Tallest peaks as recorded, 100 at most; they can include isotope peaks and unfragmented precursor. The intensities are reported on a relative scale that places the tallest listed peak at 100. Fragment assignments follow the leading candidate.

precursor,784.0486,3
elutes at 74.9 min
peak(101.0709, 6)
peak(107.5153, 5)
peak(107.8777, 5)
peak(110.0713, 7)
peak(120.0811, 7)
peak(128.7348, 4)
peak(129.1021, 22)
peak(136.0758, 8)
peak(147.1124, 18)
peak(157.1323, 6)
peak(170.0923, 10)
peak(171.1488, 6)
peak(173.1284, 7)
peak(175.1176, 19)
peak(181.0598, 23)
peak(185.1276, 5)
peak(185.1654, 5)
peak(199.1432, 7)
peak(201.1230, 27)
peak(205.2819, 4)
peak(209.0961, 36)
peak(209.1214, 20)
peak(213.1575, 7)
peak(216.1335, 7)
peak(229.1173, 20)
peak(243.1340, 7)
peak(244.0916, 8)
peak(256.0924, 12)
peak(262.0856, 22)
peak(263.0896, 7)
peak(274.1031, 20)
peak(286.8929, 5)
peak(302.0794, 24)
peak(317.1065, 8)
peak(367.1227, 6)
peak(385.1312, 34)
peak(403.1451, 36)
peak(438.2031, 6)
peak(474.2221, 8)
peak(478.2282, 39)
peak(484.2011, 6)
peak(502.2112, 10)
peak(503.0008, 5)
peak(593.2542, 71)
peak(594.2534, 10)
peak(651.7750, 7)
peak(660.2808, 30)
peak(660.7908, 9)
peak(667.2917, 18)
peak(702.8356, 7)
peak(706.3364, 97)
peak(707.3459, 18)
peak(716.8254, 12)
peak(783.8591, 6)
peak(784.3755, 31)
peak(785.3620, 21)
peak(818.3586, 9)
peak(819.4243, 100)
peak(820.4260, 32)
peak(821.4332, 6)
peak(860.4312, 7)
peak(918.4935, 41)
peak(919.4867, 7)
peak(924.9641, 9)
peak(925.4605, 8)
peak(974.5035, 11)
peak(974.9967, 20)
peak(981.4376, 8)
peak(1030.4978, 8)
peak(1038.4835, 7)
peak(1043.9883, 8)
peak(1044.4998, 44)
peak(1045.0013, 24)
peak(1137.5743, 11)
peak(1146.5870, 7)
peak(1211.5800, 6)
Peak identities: 175.12 (y1), 478.23 (y4), 593.25 (y5), 706.34 (y6), 819.42 (y7), 918.49 (y8), 1146.59 (y10), 860.43 (y15^2), 924.96 (y16^2), 974.50 (y17^2), 274.10 (b3), 403.15 (b4), 502.21 (b5), 660.28 (b12^2), 716.83 (b13^2), 1030.50 (y18-NH3^2), 256.09 (b3-H2O), 385.13 (b4-H2O), 484.20 (b5-H2O), 651.78 (b12-NH3^2), 474.22 (a5), 185.17 (int(LV-CO)), 201.12 (int(EV-CO)), 213.16 (int(LV)), 216.13 (int(SK)), 229.12 (int(EV)), 244.09 (int(QD)), 101.07 (imm(Q)), 594.25 (y5 M+1), 707.35 (y6 M+1), 820.43 (y7 M+1), 821.43 (y7 M+2), 925.46 (y16^2 M+1), 975.00 (y17^2 M+1)
Best match: N(deam)GTEVEESKTQDLVLLDSSER
Certainty: very high, 98%
PTMs: deamidation on N1
Formula: C96H160N26O42
Monoisotopic mass: 2349.1183 Da
Precursor error: +2.4 ppm
Intensity explained: 60%
Bonds covered: 12 of 20
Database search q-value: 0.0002
Observed mass: 2349.124 Da
Stretches of unproven order: N1-T3, E7-Q11, S18-E20

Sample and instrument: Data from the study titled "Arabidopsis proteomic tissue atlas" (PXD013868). The material is from Arabidopsis thaliana. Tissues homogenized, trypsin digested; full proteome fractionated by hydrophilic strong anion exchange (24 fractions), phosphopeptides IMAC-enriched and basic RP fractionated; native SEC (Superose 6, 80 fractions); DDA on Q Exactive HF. Conditions of this sample: strain: Columbia-0; genotype: wild type. Peptides were generated by digestion with trypsin. How were the spectra acquired? On Q Exactive HF, using HCD.